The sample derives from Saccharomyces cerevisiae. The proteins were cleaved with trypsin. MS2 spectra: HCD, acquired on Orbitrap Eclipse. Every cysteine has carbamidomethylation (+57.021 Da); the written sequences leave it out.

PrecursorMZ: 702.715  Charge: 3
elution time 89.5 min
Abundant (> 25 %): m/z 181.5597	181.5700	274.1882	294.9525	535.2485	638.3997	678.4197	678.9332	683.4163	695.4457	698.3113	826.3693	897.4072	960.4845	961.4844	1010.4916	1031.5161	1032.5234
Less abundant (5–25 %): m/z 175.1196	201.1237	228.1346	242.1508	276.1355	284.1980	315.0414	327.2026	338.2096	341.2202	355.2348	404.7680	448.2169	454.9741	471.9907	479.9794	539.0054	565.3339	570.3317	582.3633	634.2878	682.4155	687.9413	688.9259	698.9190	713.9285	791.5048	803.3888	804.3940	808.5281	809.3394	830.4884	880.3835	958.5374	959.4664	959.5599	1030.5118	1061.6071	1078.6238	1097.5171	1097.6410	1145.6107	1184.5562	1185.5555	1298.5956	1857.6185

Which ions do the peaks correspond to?
  175.1196 y1 +R
  448.2169 y4 +GSE
  535.2485 y5 +S
  698.3113 y6 +Y
  826.3693 y7 +Q
  897.4072 y8 +A
  1010.4916 y9 +I
  1097.5171 y10 +S
  1184.5562 y11 +S
  1298.5956 y12 +N
  242.1508 b2 +QL
  355.2348 b3 +L
  582.3633 b5 +LN
  695.4457 b6 +I
  808.5281 b7 +L
  809.3394 y7-NH3
  880.3835 y8-NH3
  338.2096 b3-NH3
  565.3339 b5-NH3
  678.4197 b6-NH3
  791.5048 b7-NH3
  1078.6238 b10-H2O
  201.1237 internal SI
  228.1346 internal LN
  341.2202 internal LLN
  1185.5555 y11 M+1

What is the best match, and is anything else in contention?
QLLLNILNSSIAQYSGSER, 0.99

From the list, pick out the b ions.
b2, b3, b5, b6 and b7.

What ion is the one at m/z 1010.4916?
What appears at m/z 1010.4916 is y9, namely the last 9 residues (IAQYSGSER), charge 1+.

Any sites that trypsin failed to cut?
No site was missed.